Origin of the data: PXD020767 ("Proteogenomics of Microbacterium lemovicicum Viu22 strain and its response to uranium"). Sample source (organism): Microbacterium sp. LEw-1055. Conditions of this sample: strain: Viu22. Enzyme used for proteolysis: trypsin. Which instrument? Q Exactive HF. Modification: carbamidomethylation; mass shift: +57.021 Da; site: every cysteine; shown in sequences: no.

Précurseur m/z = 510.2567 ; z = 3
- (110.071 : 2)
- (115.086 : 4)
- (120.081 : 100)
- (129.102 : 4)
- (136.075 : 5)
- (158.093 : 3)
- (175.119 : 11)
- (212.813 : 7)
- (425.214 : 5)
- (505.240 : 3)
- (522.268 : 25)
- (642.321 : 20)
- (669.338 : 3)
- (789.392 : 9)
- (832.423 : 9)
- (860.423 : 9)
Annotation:
175.119 → y1 +R
425.214 → y3 +SY
522.268 → y4 +P
669.338 → y5 +F
642.321 → b6
789.392 → b7 +F
860.423 → b8 +A
158.093 → y1-NH3
505.240 → y4-NH3
120.081 → imm. F
136.075 → imm. Y
What it could be:
1. ALRADDFAFPSYR [0.99]
Chemical formula: C70H101N19O20 | Calculated monoisotopic mass: 1527.7470 Da | Intensity explained: 88% | Bond coverage: 6 of 12 | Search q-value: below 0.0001 | Measured neutral mass: 1527.748 Da